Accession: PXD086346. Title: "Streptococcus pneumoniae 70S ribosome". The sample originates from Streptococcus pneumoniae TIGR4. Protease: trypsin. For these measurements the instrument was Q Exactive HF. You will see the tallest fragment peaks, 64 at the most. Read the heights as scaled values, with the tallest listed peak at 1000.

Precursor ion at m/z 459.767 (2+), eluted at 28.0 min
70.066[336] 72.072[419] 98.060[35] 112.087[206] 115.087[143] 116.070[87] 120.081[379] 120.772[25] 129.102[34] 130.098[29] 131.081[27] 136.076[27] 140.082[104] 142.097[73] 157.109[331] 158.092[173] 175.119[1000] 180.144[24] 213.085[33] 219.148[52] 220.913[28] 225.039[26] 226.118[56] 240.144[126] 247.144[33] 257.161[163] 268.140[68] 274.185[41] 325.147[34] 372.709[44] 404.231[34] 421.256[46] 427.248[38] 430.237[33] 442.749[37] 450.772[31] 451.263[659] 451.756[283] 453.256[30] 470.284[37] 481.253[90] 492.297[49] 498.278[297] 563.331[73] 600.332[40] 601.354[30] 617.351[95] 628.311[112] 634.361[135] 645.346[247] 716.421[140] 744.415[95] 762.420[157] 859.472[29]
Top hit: RQAAAFVR, probability 0.99
Formula: C40H67N15O10; Matched intensity: 59%; Bond coverage: 7 of 7; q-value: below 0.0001; Precursor neutral mass: 917.519 Da
Assignments: 112.087: immonium R-NH3; 120.081: immonium F; 157.109: y(1)-H2O; 158.092: y(1)-NH3; 175.119: y(1); 219.148: int. FV-CO; 247.144: int. FV; 257.161: y(2)-NH3; 268.140: b(2)-NH3; 274.185: y(2); 372.709: b(7)++; 404.231: y(3)-NH3; 421.256: y(3); 427.248: b(4); 470.284: a(5); 481.253: b(5)-NH3; 492.297: y(4); 498.278: b(5); 563.331: y(5); 617.351: y(6)-NH3; 628.311: b(6)-NH3; 634.361: y(6); 645.346: b(6); 716.421: a(7); 744.415: b(7); 762.420: y(7)